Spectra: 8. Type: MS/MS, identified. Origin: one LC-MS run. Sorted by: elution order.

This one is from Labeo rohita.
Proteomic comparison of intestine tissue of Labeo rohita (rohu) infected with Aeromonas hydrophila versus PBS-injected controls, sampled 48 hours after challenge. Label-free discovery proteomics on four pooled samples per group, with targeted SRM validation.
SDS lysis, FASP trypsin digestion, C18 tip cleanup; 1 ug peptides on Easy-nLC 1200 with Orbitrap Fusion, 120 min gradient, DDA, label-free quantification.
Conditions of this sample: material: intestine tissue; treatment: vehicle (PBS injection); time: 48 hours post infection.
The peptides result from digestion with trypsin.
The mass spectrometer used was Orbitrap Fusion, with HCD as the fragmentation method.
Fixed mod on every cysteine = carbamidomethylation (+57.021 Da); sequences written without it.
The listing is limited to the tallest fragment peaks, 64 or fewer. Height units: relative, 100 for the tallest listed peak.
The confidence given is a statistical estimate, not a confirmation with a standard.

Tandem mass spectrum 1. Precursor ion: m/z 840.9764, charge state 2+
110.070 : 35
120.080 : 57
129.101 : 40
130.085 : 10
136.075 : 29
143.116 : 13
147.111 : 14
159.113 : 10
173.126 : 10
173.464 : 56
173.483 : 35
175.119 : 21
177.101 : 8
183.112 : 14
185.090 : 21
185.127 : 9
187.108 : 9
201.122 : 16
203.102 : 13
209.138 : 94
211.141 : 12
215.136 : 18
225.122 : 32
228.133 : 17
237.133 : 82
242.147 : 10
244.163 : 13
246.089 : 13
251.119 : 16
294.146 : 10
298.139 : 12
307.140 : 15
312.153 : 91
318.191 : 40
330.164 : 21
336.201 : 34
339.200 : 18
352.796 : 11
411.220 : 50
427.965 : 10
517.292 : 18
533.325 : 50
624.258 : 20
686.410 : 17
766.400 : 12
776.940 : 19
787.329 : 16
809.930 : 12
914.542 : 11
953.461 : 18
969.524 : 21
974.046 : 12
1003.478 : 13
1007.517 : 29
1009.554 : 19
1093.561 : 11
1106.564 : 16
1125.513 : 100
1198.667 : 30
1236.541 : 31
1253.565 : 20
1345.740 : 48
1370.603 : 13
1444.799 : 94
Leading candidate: HVVFGQVVEGLDIIR, 90%
Theoretical neutral mass: 1679.9359 Da | Protein match: Peptidyl-prolyl cis-trans isomerase (ROHU_024689, A0A498MHQ4) | Position in protein: 126-140
Annotated peaks:
110.070 : 35 immonium H
120.080 : 57 immonium F
129.101 : 40 unassigned
130.085 : 10 unassigned
136.075 : 29 unassigned
143.116 : 13 unassigned
147.111 : 14 unassigned
159.113 : 10 unassigned
173.126 : 10 unassigned
173.464 : 56 unassigned
173.483 : 35 unassigned
175.119 : 21 y1
177.101 : 8 unassigned
183.112 : 14 unassigned
185.090 : 21 unassigned
185.127 : 9 unassigned
187.108 : 9 unassigned
201.122 : 16 unassigned
203.102 : 13 unassigned
209.138 : 94 a2
211.141 : 12 unassigned
215.136 : 18 unassigned
225.122 : 32 unassigned
228.133 : 17 unassigned
237.133 : 82 b2
242.147 : 10 unassigned
244.163 : 13 unassigned
246.089 : 13 unassigned
251.119 : 16 unassigned
294.146 : 10 unassigned
298.139 : 12 unassigned
307.140 : 15 unassigned
312.153 : 91 unassigned
318.191 : 40 b3-H2O
330.164 : 21 unassigned
336.201 : 34 b3
339.200 : 18 unassigned
352.796 : 11 unassigned
411.220 : 50 unassigned
427.965 : 10 unassigned
517.292 : 18 unassigned
533.325 : 50 unassigned
624.258 : 20 unassigned
686.410 : 17 y6
766.400 : 12 unassigned
776.940 : 19 unassigned
787.329 : 16 unassigned
809.930 : 12 unassigned
914.542 : 11 y8
953.461 : 18 unassigned
969.524 : 21 unassigned
974.046 : 12 unassigned
1003.478 : 13 unassigned
1007.517 : 29 unassigned
1009.554 : 19 unassigned
1093.561 : 11 unassigned
1106.564 : 16 unassigned
1125.513 : 100 unassigned
1198.667 : 30 y11
1236.541 : 31 unassigned
1253.565 : 20 unassigned
1345.740 : 48 y12
1370.603 : 13 unassigned
1444.799 : 94 y13

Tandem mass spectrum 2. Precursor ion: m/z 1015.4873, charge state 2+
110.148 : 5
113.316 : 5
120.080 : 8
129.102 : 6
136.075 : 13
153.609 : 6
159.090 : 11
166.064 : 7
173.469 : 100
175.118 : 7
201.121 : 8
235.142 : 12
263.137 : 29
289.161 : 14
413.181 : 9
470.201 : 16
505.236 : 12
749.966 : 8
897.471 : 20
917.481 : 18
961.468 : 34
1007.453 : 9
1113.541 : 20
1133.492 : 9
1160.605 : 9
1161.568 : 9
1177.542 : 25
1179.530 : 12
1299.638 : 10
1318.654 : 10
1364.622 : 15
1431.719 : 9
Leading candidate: VYIGSFWSEPLM(ox)VTDNR, 90%
Theoretical neutral mass: 2028.9615 Da | Protein match: EH domain-containing protein 2 (H4Q32_014268, A0ABQ8LTC3) | Position in protein: 292-308
Annotated peaks:
110.148 : 5 unassigned
113.316 : 5 unassigned
120.080 : 8 immonium F
129.102 : 6 unassigned
136.075 : 13 immonium Y
153.609 : 6 unassigned
159.090 : 11 immonium W
166.064 : 7 unassigned
173.469 : 100 unassigned
175.118 : 7 y1
201.121 : 8 unassigned
235.142 : 12 a2
263.137 : 29 b2
289.161 : 14 y2
413.181 : 9 unassigned
470.201 : 16 unassigned
505.236 : 12 y4
749.966 : 8 unassigned
897.471 : 20 y8-CH4SO
917.481 : 18 unassigned
961.468 : 34 y8
1007.453 : 9 unassigned
1113.541 : 20 y10-CH4SO
1133.492 : 9 unassigned
1160.605 : 9 unassigned
1161.568 : 9 unassigned
1177.542 : 25 y10
1179.530 : 12 unassigned
1299.638 : 10 unassigned
1318.654 : 10 unassigned
1364.622 : 15 unassigned
1431.719 : 9 unassigned

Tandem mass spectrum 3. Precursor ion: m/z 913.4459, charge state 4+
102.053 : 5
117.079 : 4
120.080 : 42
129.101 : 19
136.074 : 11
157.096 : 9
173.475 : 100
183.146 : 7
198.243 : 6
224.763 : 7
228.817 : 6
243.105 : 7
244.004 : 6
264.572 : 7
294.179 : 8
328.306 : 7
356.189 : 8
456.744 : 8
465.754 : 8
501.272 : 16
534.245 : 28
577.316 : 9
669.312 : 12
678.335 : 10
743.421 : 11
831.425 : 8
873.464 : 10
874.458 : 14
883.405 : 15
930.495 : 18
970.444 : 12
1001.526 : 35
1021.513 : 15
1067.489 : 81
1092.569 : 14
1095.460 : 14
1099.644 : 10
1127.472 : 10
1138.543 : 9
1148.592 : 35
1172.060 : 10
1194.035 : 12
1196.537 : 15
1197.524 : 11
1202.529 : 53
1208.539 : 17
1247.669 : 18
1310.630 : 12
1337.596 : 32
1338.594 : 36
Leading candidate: KIGYNPASVAFVPISGWHGDNMLEPSTNMGWFK, 90%
Theoretical neutral mass: 3649.7486 Da | Protein match: Elongation factor 1-alpha (ROHU_020751, A0A498N372) | Position in protein: 180-212
Annotated peaks:
102.053 : 5 immonium E
117.079 : 4 unassigned
120.080 : 42 immonium F
129.101 : 19 y1-H2O
136.074 : 11 immonium Y
157.096 : 9 unassigned
173.475 : 100 unassigned
183.146 : 7 unassigned
198.243 : 6 unassigned
224.763 : 7 unassigned
228.817 : 6 unassigned
243.105 : 7 unassigned
244.004 : 6 unassigned
264.572 : 7 unassigned
294.179 : 8 y2
328.306 : 7 unassigned
356.189 : 8 unassigned
456.744 : 8 b9-H2O(2+)
465.754 : 8 b9(2+)
501.272 : 16 b10(2+)
534.245 : 28 y9(2+)
577.316 : 9 unassigned
669.312 : 12 unassigned
678.335 : 10 unassigned
743.421 : 11 unassigned
831.425 : 8 b8
873.464 : 10 unassigned
874.458 : 14 unassigned
883.405 : 15 y7
930.495 : 18 b9
970.444 : 12 y8
1001.526 : 35 b10
1021.513 : 15 unassigned
1067.489 : 81 y9
1092.569 : 14 unassigned
1095.460 : 14 unassigned
1099.644 : 10 unassigned
1127.472 : 10 unassigned
1138.543 : 9 unassigned
1148.592 : 35 b11
1172.060 : 10 unassigned
1194.035 : 12 y21-NH3(2+)
1196.537 : 15 y10
1197.524 : 11 unassigned
1202.529 : 53 y21(2+)
1208.539 : 17 unassigned
1247.669 : 18 b12
1310.630 : 12 unassigned
1337.596 : 32 unassigned
1338.594 : 36 unassigned

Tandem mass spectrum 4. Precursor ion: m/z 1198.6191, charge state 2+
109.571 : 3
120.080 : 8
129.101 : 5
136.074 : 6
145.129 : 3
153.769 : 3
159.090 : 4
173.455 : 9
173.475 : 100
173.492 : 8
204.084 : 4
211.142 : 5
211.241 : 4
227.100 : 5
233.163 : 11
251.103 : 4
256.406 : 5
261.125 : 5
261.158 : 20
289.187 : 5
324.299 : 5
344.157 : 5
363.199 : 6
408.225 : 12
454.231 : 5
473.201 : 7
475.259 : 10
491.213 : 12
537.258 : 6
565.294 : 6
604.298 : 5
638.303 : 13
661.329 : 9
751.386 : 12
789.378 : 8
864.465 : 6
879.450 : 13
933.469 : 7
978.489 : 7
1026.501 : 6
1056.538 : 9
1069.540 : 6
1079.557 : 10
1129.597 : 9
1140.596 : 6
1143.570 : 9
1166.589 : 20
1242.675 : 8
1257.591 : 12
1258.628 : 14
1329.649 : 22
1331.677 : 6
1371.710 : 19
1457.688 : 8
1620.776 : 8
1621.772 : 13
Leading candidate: FLFLDKDFINSPVAQADWAAK, 90%
Theoretical neutral mass: 2395.2212 Da | Protein match: Myosin-11-like isoform X1 (ROHU_015601, A0A498NNZ3) | Position in protein: 12-32
Annotated peaks:
109.571 : 3 unassigned
120.080 : 8 immonium F
129.101 : 5 y1-H2O
136.074 : 6 unassigned
145.129 : 3 unassigned
153.769 : 3 unassigned
159.090 : 4 immonium W
173.455 : 9 unassigned
173.475 : 100 unassigned
173.492 : 8 unassigned
204.084 : 4 unassigned
211.142 : 5 unassigned
211.241 : 4 unassigned
227.100 : 5 unassigned
233.163 : 11 a2
251.103 : 4 unassigned
256.406 : 5 unassigned
261.125 : 5 unassigned
261.158 : 20 b2
289.187 : 5 y3
324.299 : 5 unassigned
344.157 : 5 unassigned
363.199 : 6 unassigned
408.225 : 12 b3
454.231 : 5 unassigned
473.201 : 7 unassigned
475.259 : 10 y4
491.213 : 12 unassigned
537.258 : 6 unassigned
565.294 : 6 unassigned
604.298 : 5 unassigned
638.303 : 13 unassigned
661.329 : 9 y6
751.386 : 12 unassigned
789.378 : 8 y7
864.465 : 6 unassigned
879.450 : 13 b7
933.469 : 7 unassigned
978.489 : 7 unassigned
1026.501 : 6 b8
1056.538 : 9 y10
1069.540 : 6 unassigned
1079.557 : 10 unassigned
1129.597 : 9 unassigned
1140.596 : 6 unassigned
1143.570 : 9 y11
1166.589 : 20 unassigned
1242.675 : 8 unassigned
1257.591 : 12 y12
1258.628 : 14 unassigned
1329.649 : 22 unassigned
1331.677 : 6 unassigned
1371.710 : 19 unassigned
1457.688 : 8 unassigned
1620.776 : 8 unassigned
1621.772 : 13 unassigned
Likely interfering peptide: IPEVPHGATVQIEPYTEIYQYSTNLITSSSTR (3+), giving 211.142 -> b2, 537.258 -> y5, 638.303 -> y6, 751.386 -> y7, 1079.557 -> y10, 1129.597 -> b11, 1166.589 -> y11, 1242.675 -> b12, 1329.649 -> y12, 1371.710 -> b13, 1620.776 -> y14

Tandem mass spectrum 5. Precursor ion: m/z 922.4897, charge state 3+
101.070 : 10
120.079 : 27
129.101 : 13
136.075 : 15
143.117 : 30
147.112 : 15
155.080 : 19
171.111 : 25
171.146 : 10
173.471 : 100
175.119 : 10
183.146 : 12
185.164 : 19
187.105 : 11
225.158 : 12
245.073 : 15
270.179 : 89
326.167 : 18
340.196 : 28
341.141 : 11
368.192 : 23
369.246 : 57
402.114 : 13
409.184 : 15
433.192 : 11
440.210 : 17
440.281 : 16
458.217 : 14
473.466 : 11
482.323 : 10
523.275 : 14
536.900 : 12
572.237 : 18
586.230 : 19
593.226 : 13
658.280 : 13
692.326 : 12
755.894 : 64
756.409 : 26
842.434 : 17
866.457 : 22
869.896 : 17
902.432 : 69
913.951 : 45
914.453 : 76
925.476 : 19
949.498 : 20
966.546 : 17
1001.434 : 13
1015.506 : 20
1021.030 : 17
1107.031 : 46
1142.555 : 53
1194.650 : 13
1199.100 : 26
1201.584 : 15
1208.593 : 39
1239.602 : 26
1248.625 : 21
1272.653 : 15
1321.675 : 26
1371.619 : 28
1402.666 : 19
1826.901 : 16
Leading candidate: GIVVLAGDTLPIDVYSHLPIVCEER, 99%
Theoretical neutral mass: 2764.4470 Da | Protein match: H/ACA ribonucleoprotein complex subunit 2 (ROHU_012010, A0A498LPL2) | Position in protein: 74-98
Annotated peaks:
101.070 : 10 unassigned
120.079 : 27 unassigned
129.101 : 13 unassigned
136.075 : 15 immonium Y
143.117 : 30 a2
147.112 : 15 unassigned
155.080 : 19 unassigned
171.111 : 25 b2
171.146 : 10 unassigned
173.471 : 100 unassigned
175.119 : 10 y1
183.146 : 12 unassigned
185.164 : 19 unassigned
187.105 : 11 unassigned
225.158 : 12 unassigned
245.073 : 15 unassigned
270.179 : 89 b3
326.167 : 18 PID internal
340.196 : 28 unassigned
341.141 : 11 unassigned
368.192 : 23 unassigned
369.246 : 57 b4
402.114 : 13 unassigned
409.184 : 15 unassigned
433.192 : 11 unassigned
440.210 : 17 unassigned
440.281 : 16 unassigned
458.217 : 14 unassigned
473.466 : 11 unassigned
482.323 : 10 unassigned
523.275 : 14 unassigned
536.900 : 12 unassigned
572.237 : 18 unassigned
586.230 : 19 unassigned
593.226 : 13 y4
658.280 : 13 unassigned
692.326 : 12 unassigned
755.894 : 64 unassigned
756.409 : 26 unassigned
842.434 : 17 unassigned
866.457 : 22 unassigned
869.896 : 17 unassigned
902.432 : 69 y7
913.951 : 45 y15(2+)
914.453 : 76 y15(2+) isotope
925.476 : 19 unassigned
949.498 : 20 unassigned
966.546 : 17 unassigned
1001.434 : 13 unassigned
1015.506 : 20 y8
1021.030 : 17 unassigned
1107.031 : 46 y19(2+)
1142.555 : 53 y20(2+)
1194.650 : 13 unassigned
1199.100 : 26 y21(2+)
1201.584 : 15 unassigned
1208.593 : 39 unassigned
1239.602 : 26 y10
1248.625 : 21 y22(2+)
1272.653 : 15 unassigned
1321.675 : 26 unassigned
1371.619 : 28 unassigned
1402.666 : 19 y11
1826.901 : 16 y15

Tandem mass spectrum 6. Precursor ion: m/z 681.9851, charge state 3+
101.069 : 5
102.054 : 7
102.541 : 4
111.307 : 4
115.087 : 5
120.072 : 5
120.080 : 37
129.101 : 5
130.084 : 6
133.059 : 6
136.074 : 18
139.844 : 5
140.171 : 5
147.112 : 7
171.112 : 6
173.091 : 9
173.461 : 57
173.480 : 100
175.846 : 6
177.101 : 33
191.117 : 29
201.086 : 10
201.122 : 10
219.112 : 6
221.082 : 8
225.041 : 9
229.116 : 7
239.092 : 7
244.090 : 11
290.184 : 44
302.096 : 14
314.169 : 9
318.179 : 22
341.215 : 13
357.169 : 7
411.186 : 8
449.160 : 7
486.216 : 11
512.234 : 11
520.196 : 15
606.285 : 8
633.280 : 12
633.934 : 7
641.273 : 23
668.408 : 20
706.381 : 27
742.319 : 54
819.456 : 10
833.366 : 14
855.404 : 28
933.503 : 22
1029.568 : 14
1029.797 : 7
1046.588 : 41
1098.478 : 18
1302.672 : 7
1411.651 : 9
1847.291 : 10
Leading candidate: AFDDAIAELDQLTEDSYK, 99%
Theoretical neutral mass: 2042.9320 Da | Protein match: 14-3-3-like protein 1 (H4Q32_003435, A0ABQ8MQU5) | Position in protein: 62-79
Annotated peaks:
101.069 : 5 immonium Q
102.054 : 7 immonium E
102.541 : 4 unassigned
111.307 : 4 unassigned
115.087 : 5 unassigned
120.072 : 5 unassigned
120.080 : 37 immonium F
129.101 : 5 y1-H2O
130.084 : 6 y1-NH3
133.059 : 6 unassigned
136.074 : 18 immonium Y
139.844 : 5 unassigned
140.171 : 5 unassigned
147.112 : 7 y1
171.112 : 6 unassigned
173.091 : 9 unassigned
173.461 : 57 unassigned
173.480 : 100 unassigned
175.846 : 6 unassigned
177.101 : 33 unassigned
191.117 : 29 a2
201.086 : 10 unassigned
201.122 : 10 unassigned
219.112 : 6 b2
221.082 : 8 unassigned
225.041 : 9 unassigned
229.116 : 7 unassigned
239.092 : 7 unassigned
244.090 : 11 unassigned
290.184 : 44 unassigned
302.096 : 14 DDA internal
314.169 : 9 IAE internal
318.179 : 22 unassigned
341.215 : 13 unassigned
357.169 : 7 unassigned
411.186 : 8 unassigned
449.160 : 7 b4
486.216 : 11 ELDQ internal
512.234 : 11 y4
520.196 : 15 b5
606.285 : 8 y10(2+)
633.280 : 12 b6
633.934 : 7 unassigned
641.273 : 23 y5
668.408 : 20 unassigned
706.381 : 27 unassigned
742.319 : 54 y6
819.456 : 10 unassigned
833.366 : 14 b8
855.404 : 28 y7
933.503 : 22 unassigned
1029.568 : 14 unassigned
1029.797 : 7 unassigned
1046.588 : 41 unassigned
1098.478 : 18 y9
1302.672 : 7 unassigned
1411.651 : 9 y12
1847.291 : 10 unassigned

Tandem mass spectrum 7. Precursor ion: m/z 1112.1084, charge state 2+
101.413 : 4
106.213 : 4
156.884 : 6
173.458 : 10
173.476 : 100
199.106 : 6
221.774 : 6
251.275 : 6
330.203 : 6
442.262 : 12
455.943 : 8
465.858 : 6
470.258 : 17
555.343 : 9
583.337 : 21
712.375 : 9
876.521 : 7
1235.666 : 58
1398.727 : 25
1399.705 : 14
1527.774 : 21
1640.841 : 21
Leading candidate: IPTTGIIEYPFDLQSIIFR, 90%
Theoretical neutral mass: 2222.1987 Da
Annotated peaks:
101.413 : 4 unassigned
106.213 : 4 unassigned
156.884 : 6 unassigned
173.458 : 10 unassigned
173.476 : 100 unassigned
199.106 : 6 PT internal
221.774 : 6 unassigned
251.275 : 6 unassigned
330.203 : 6 unassigned
442.262 : 12 a5
455.943 : 8 unassigned
465.858 : 6 unassigned
470.258 : 17 b5
555.343 : 9 a6
583.337 : 21 b6
712.375 : 9 unassigned
876.521 : 7 y7
1235.666 : 58 y10
1398.727 : 25 y11
1399.705 : 14 unassigned
1527.774 : 21 y12
1640.841 : 21 y13

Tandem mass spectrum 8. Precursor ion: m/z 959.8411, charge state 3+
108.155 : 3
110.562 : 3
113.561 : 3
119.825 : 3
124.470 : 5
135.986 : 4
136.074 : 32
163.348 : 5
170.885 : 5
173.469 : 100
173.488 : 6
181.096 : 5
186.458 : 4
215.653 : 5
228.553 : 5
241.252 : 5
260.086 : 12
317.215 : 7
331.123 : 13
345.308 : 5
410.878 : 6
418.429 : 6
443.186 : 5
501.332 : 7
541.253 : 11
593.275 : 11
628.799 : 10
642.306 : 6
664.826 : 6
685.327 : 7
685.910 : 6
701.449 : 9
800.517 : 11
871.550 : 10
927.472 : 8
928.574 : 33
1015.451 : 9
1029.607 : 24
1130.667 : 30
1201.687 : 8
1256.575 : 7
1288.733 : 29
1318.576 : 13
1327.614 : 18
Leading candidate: SGDAPITMNQLGAAYVSATTGAVVTALGLK, 99%
Theoretical neutral mass: 2876.4954 Da | Protein match: Sideroflexin-1 (H4Q32_009037, A0ABQ8M446) | Position in protein: 137-166
Annotated peaks:
108.155 : 3 unassigned
110.562 : 3 unassigned
113.561 : 3 unassigned
119.825 : 3 unassigned
124.470 : 5 unassigned
135.986 : 4 unassigned
136.074 : 32 immonium Y
163.348 : 5 unassigned
170.885 : 5 unassigned
173.469 : 100 unassigned
173.488 : 6 unassigned
181.096 : 5 unassigned
186.458 : 4 unassigned
215.653 : 5 y4(2+)
228.553 : 5 unassigned
241.252 : 5 unassigned
260.086 : 12 b3
317.215 : 7 y3
331.123 : 13 b4
345.308 : 5 unassigned
410.878 : 6 unassigned
418.429 : 6 unassigned
443.186 : 5 unassigned
501.332 : 7 y5
541.253 : 11 b6
593.275 : 11 unassigned
628.799 : 10 unassigned
642.306 : 6 b7
664.826 : 6 unassigned
685.327 : 7 PITMNQ internal
685.910 : 6 unassigned
701.449 : 9 y7
800.517 : 11 y8
871.550 : 10 y9
927.472 : 8 unassigned
928.574 : 33 y10
1015.451 : 9 b10
1029.607 : 24 y11
1130.667 : 30 y12
1201.687 : 8 y13
1256.575 : 7 b13
1288.733 : 29 y14
1318.576 : 13 unassigned
1327.614 : 18 b14